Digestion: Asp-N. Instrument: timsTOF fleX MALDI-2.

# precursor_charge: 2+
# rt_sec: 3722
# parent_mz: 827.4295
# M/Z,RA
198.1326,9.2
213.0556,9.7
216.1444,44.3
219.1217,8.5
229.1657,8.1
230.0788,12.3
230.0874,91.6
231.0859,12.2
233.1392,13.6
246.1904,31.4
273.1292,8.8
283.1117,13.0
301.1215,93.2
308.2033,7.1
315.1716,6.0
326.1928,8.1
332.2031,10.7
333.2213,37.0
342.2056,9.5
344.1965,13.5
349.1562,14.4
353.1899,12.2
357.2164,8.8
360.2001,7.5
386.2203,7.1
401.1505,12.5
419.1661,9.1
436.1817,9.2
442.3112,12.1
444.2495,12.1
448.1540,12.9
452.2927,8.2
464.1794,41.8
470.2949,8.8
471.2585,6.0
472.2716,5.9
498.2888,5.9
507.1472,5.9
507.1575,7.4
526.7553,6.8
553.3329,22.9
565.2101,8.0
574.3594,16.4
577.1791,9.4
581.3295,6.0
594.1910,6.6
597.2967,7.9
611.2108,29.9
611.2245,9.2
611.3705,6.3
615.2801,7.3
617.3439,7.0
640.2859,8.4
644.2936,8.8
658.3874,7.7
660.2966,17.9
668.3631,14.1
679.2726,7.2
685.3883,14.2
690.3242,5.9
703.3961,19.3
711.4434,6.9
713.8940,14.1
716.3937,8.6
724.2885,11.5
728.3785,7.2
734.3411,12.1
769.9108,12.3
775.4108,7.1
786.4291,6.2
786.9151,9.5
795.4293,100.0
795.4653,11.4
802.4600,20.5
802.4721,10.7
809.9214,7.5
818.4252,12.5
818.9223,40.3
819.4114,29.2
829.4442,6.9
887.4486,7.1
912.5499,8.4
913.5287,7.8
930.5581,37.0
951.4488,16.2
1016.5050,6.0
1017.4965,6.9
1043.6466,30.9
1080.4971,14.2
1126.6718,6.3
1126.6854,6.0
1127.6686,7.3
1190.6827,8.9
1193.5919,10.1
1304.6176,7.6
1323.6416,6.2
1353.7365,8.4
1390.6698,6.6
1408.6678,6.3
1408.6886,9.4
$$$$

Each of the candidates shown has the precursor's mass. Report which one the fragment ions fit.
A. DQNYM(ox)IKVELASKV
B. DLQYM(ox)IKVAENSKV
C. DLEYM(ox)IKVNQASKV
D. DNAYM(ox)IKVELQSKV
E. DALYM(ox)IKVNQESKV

DNAYM(ox)IKVELQSKV, listed as D. Series b and y, matched ions: 2 for A, 2 for B, 2 for C, 17 for D and 2 for E.

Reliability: very strong, 99%
Assignments: 574.3594 = y(5), 703.3961 = y(6), 802.4721 = y(7), 930.5581 = y(8), 1043.6466 = y(9), 1190.6827 = y(10), 1353.7365 = y(11), 769.9108 = y(13)(2+), 230.0788 = b(2), 464.1794 = b(4), 611.2108 = b(5), 724.2885 = b(6), 951.4488 = b(8), 1080.4971 = b(9), 1193.5919 = b(10), 597.2967 = b(10)(2+), 1408.6678 = b(12), 444.2495 = y(4)-17, 685.3883 = y(6)-18, 912.5499 = y(8)-18, 913.5287 = y(8)-17, 1126.6854 = y(10)-64, 668.3631 = y(11)-18(2+), 594.1910 = b(5)-17, 660.2966 = b(6)-64, 1016.5050 = b(9)-64, 1304.6176 = b(11)-17, 1390.6698 = b(12)-18, 436.1817 = a(4), 795.4293 = parent-64(2+), 818.4252 = parent-18(2+), 818.9223 = parent-17(2+), 470.2949 = internal-IKVE